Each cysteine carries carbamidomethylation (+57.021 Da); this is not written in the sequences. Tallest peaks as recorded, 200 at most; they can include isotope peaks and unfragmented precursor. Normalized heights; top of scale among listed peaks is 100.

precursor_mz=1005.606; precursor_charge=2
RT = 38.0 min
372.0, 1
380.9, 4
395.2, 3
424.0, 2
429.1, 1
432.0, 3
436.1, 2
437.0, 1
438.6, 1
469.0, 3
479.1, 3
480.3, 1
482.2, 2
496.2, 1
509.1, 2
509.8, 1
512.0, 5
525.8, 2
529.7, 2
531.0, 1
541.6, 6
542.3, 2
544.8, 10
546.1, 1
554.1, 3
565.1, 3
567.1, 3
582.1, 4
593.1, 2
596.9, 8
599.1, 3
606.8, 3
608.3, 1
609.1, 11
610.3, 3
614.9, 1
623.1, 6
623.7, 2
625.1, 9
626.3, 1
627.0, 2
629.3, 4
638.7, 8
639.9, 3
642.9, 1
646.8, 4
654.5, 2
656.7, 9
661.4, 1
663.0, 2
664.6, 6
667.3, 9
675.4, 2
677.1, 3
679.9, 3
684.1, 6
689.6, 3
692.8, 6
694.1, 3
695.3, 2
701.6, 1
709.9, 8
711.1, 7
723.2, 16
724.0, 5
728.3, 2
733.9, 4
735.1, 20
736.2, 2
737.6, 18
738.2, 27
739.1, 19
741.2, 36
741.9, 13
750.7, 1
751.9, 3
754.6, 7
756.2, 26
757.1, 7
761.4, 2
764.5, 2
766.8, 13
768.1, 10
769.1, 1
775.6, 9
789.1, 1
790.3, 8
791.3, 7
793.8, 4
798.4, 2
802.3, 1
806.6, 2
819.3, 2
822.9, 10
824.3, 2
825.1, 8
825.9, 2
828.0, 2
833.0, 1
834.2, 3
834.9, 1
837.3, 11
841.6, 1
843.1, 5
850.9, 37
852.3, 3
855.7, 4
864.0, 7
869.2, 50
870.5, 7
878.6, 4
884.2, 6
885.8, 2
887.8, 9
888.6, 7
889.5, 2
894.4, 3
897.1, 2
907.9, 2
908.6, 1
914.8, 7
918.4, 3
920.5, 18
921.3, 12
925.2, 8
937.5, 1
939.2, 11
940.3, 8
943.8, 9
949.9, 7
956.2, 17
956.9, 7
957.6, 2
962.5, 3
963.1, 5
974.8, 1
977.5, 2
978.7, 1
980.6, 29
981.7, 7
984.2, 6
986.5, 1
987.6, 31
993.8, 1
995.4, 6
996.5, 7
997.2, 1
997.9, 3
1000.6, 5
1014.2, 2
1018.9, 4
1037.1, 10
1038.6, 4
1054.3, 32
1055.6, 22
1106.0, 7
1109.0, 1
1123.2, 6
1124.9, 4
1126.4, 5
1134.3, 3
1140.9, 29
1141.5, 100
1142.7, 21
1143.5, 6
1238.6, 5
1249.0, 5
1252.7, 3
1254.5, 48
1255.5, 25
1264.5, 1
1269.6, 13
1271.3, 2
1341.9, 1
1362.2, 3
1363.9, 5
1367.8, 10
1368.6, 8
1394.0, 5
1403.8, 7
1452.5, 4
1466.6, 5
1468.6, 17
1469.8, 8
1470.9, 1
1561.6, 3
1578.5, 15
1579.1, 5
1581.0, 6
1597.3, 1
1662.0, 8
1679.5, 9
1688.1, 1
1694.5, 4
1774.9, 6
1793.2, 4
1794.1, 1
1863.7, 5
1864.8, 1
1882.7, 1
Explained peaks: 432.0 (y4), 741.2 (y7 +PVI), 1054.3 (y10 +GQK), 1141.5 (y11 +S), 1254.5 (y12 +I), 1367.8 (y13 +L), 1468.6 (y14 +T), 735.1 (y14²⁺), 920.5 (y17²⁺ +EEL), 756.2 (b7), 956.2 (b9 +IS), 1269.6 (b12 +GQK), 1578.5 (b15 +PVI), 1679.5 (b16 +T), 1863.7 (b18 +LA), 723.2 (y7-H2O), 625.1 (b6-H2O), 738.2 (b7-H2O), 995.4 (b10-H2O), 1561.6 (b15-NH3), 869.2 (b8 or y8), 757.1 (b7 M+1), 1142.7 (y11 M+1), 1255.5 (y12 M+1), 1368.6 (y13 M+1), 1864.8 (b18 M+1)
Match: AVEELTLISGQKPVITLAK 0.99
Chemical formula: C91H160N22O28
Cleavages seen: 10 of 18
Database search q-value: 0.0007
Taxon: Trichococcus patagoniensis
Precursor neutral mass: 2009.197 Da
Order not shown by the fragments: A1-V2, E3-L5, G10-K12, P13-I15, L17-A18

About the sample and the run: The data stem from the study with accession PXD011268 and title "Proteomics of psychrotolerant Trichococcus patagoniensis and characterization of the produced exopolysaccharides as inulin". In terms of species, the sample is from Trichococcus patagoniensis. Experimental condition: strain: DSM 18806T; material: cells; treatment: growth at 0 °C; extract: French press lysate, in-gel tryptic digest; fraction: gel slice d. Digestion: trypsin. Instrument used: LTQ Orbitrap. Fragmentation used: CID. Low-resolution MS/MS; allow 0.5 m/z on fragment masses.